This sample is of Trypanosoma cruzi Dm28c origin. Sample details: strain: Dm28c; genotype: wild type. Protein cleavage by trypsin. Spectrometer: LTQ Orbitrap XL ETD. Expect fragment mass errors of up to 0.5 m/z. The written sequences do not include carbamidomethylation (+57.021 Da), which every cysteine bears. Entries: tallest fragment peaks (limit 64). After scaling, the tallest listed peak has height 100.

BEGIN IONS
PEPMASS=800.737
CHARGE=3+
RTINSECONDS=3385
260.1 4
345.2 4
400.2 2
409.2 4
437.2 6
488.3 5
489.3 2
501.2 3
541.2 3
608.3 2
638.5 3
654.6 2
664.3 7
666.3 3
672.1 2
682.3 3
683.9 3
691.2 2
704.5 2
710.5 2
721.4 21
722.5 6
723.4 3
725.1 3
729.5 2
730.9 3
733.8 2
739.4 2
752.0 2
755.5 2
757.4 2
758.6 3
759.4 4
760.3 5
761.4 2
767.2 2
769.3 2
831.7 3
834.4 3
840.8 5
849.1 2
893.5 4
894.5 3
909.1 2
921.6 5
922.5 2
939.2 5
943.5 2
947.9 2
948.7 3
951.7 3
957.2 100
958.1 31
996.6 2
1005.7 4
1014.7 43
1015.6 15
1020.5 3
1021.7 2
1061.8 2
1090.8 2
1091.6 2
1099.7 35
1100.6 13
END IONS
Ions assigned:
| m/z | ion |
|---|---|
| 260.1 | b3 |
| 400.2 | y3 |
| 488.3 | b5 |
| 489.3 | b5 M+1 |
| 501.2 | y4 |
| 664.3 | y5 |
| 721.4 | y6 |
| 722.5 | y6 M+1 |
| 759.4 | y13^2 |
| 834.4 | y7 |
| 921.6 | y8 |
| 922.5 | y8 M+1 |
| 957.2 | y17^2 |
| 1014.7 | y18^2 |
| 1020.5 | y9 |
| 1021.7 | y9 M+1 |
| 1099.7 | y20^2 |
Sequence: AMGLDPANLRPEDVSLGYTPQR
How sure: 99%
Other candidates: none
Modified residues: none | Molecular formula: C103H166N30O34S | Cleavages seen: 12 of 21 | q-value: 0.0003 | From protein: Uncharacterized protein (TCDM_10493, V5D309) | Residues: 206-227 | Residues whose order the peaks leave open: A1-M2, P6-L9, R10-D13, P20-R22